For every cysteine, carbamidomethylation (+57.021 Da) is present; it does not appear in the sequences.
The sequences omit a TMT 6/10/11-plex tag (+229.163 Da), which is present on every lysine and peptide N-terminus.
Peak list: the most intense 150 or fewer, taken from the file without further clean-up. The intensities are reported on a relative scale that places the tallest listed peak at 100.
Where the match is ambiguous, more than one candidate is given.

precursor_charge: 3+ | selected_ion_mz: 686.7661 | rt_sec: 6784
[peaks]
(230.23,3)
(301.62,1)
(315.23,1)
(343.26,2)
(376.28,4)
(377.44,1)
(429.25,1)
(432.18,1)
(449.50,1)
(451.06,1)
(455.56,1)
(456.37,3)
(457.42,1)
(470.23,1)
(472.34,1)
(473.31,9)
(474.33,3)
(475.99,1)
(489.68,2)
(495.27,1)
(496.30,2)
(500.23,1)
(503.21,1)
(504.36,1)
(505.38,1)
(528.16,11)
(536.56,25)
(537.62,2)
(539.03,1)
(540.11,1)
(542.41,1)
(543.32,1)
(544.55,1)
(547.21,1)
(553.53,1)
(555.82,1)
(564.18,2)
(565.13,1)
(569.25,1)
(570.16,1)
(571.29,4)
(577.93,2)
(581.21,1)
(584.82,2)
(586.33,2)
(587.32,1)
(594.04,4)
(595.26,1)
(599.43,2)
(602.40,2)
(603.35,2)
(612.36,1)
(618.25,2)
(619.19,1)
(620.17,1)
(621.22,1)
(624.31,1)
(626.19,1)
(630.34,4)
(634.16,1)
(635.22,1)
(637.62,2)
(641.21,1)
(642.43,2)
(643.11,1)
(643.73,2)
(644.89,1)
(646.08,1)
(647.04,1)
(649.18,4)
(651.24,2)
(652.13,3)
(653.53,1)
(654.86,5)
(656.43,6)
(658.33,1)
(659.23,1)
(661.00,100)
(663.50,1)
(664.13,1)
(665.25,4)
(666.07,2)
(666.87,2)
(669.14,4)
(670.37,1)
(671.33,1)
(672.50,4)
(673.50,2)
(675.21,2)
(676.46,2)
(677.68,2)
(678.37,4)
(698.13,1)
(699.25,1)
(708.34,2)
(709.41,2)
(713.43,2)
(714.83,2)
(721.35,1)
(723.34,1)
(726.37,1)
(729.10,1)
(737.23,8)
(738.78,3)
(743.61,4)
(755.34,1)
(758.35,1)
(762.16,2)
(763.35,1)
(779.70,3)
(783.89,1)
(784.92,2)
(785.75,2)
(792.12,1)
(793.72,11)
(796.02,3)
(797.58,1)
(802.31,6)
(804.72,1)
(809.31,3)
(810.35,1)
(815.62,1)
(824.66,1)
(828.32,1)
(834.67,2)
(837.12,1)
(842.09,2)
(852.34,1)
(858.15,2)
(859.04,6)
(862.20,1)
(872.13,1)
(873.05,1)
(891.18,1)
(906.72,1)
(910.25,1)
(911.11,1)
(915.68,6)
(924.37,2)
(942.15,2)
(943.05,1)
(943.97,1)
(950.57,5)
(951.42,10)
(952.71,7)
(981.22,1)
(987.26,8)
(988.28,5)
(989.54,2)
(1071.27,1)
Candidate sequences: {"LLSVTEDQKIPK": "very high, 99%"}
Mods: only the fixed ones
Molecular formula: C85[13C]12H167N18[15N]3O26
Calculated monoisotopic mass: 2057.2705 Da
Mass error: +2.9 ppm
Intensity explained: 17%
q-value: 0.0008
Organism: Homo sapiens
Interpreted peaks: 536.56 -> y5++, 793.72 -> b10++, 473.31 -> y2, 737.23 -> b9++, 743.61 -> b5, 594.04 -> y6++, 376.28 -> y1, 474.33 -> y2 isotope, 456.37 -> b2, 642.43 -> b4, 343.26 -> b1, 377.44 -> y1 isotope, 457.42 -> b2 isotope

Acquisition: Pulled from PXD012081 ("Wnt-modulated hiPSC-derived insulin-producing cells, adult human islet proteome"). The sample was taken from Homo sapiens. Sample details: run type: fraction series; material: hiPSC-derived pancreatic endocrine cells and adult pancreatic islets (mixed in TMT pool); extract: basic pH reversed-phase peptide fraction. The protein sample was treated with trypsin for digestion. MS/MS on Orbitrap Fusion, fragmentation by CID. Fragment tolerance: 0.5 m/z.